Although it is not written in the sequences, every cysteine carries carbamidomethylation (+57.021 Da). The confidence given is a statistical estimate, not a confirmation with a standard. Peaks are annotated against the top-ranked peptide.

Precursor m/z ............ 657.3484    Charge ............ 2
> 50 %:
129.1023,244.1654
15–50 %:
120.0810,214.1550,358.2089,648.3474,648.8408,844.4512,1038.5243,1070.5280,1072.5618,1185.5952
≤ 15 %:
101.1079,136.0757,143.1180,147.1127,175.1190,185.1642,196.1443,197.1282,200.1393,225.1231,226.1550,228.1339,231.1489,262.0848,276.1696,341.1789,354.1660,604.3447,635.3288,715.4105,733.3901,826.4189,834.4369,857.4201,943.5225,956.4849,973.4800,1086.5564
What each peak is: {"101.1079": "a(1)", "120.0810": "immonium F", "129.1023": "y(1)-18", "147.1127": "y(1)", "226.1550": "y(2)-18", "244.1654": "y(2)", "276.1696": "b(2)", "341.1789": "y(3)-17", "358.2089": "y(3)", "604.3447": "y(5)", "648.3474": "parent-18^2+", "648.8408": "parent-17^2+", "733.3901": "y(6)", "834.4369": "y(7)", "857.4201": "b(7)", "956.4849": "b(8)", "1038.5243": "y(9)", "1070.5280": "b(9)", "1185.5952": "y(10)"}
Assignment: KFGFTEFVNPK [confident]
Elemental formula: C64H92N14O16
Theoretical neutral mass: 1312.6816 Da
Precursor error: +0.5 ppm

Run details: The sample is from Psylliodes chrysocephalus. Recorded for this sample: material: whole body, adult females (pool of 4). Digestion of the proteins employed trypsin. Spectra were recorded on Q Exactive using HCD fragmentation.